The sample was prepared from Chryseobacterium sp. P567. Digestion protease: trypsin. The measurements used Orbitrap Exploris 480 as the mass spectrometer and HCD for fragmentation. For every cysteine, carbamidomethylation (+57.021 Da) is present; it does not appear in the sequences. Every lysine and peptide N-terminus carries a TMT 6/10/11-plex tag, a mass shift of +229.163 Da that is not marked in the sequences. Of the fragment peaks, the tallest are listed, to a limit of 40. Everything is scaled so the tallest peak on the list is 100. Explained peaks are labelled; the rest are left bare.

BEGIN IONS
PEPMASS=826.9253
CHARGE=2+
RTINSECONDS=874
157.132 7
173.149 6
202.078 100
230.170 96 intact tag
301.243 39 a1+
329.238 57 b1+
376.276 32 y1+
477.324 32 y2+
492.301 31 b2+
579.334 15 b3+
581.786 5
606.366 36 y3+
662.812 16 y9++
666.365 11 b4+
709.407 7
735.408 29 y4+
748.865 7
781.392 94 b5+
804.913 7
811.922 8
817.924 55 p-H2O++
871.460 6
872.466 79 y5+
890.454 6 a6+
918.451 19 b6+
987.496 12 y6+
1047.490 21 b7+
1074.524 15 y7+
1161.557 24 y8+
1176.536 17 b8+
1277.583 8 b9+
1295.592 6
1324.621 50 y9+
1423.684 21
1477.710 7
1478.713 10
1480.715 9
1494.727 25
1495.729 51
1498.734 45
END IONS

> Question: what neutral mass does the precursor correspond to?
By the relation M = (m/z − 1.00728) × 2, M is 1651.836 Da.

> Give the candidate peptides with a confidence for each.
VYSSDHEETK - 90%

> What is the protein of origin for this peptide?
Uncharacterized protein (EU348_05380, A0A411DJX1, Chryseobacterium indologenes), residues 71 to 80.

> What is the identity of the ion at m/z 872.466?
It is y5+ at m/z 872.466: the last 5 residues (HEETK), charge 1+.

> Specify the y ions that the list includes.
y1, y2, y3, y4, y5, y6, y7, y8 and y9.

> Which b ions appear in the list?
b1, b2, b3, b4, b5, b6, b7, b8 and b9.